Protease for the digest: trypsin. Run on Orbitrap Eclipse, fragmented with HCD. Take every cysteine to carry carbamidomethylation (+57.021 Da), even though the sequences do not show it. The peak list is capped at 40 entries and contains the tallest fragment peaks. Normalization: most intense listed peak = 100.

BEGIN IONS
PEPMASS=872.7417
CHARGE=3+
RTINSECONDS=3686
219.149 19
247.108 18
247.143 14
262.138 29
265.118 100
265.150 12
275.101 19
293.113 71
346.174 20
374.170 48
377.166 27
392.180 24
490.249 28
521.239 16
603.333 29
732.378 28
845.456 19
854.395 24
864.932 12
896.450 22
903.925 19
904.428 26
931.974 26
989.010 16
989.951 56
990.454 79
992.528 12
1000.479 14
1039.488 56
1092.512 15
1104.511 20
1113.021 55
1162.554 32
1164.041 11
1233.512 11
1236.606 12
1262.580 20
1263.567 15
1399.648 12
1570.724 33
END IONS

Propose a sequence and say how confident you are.
1. EYVFVGDVHGNYDEFIELIDDK, very high, 99%

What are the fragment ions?
265.118 a2, 990.454 y17++ isotope, 293.113 b2, 1039.488 y18++, 989.951 y17++, 1113.021 y19++, 374.170 b3-H2O, 1570.724 y13, 1162.554 y20++, 262.138 y2, 603.333 y5, 490.249 y4, 732.378 y6, 377.166 y3, 904.428 y15++ isotope, 392.180 b3, 854.395 y14++, 1104.511 y19-NH3++, 275.101 b2-H2O, 903.925 y15++, 845.456 y7, 219.149 VF-CO internal, 521.239 b4-H2O, 247.143 VF internal, 992.528 y8, 1399.648 y11, 1236.606 y10

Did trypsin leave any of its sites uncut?
None.

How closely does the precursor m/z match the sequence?
Using the theoretical m/z of 872.7429, one obtains an error of -1.3 ppm.